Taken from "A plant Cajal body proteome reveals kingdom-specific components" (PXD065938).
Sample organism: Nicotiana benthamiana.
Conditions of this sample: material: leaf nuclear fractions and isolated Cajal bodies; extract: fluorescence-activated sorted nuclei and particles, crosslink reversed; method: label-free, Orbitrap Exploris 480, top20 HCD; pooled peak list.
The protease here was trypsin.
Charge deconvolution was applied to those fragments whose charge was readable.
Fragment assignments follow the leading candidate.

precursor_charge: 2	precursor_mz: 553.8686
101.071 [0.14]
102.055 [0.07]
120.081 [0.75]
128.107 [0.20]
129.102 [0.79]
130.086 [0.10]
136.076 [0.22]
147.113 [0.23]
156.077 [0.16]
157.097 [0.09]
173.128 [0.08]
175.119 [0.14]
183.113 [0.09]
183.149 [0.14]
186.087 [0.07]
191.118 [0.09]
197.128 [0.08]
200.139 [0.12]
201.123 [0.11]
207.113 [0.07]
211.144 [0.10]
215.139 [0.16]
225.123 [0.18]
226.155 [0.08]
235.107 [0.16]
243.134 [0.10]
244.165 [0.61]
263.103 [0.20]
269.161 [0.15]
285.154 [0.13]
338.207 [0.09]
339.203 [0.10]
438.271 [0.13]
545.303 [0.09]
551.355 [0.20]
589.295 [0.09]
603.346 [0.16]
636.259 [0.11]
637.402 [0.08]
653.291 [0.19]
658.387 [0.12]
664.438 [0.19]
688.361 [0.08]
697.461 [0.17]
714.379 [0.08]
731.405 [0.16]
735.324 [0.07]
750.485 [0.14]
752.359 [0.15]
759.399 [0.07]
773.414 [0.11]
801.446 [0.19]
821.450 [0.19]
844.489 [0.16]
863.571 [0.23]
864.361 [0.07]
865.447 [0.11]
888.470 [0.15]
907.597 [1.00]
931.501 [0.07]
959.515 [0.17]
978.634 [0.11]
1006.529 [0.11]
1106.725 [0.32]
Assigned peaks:
- y1 +K, 147.113
- y2 +P, 244.165
- y6, 697.461
- y8 +PI, 907.597
- y9 +A, 978.634
- b2 +KA, 200.139
- b6, 637.402
- b7 +I, 750.485
- b8 +I, 863.571
- y1-H2O, 129.102
- y1-NH3, 130.086
- y2-H2O, 226.155
- b2-NH3, 183.113
- parent, 1106.725
- internal PIQ, 339.203
- internal PIQV, 438.271
- internal PIQVI, 551.355
- internal PIQVII, 664.438
- immonium Q, 101.071
Suggested sequence: KAPIQVIIPK
Posterior probability: 99%
Alternatives: n/a
PTMs: none | Theoretical neutral mass: 1105.7223 Da | Mass error: +0.3 ppm | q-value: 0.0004 | Measured neutral mass: 1105.723 Da | Order taken from the database: P3-I4, Q5-V6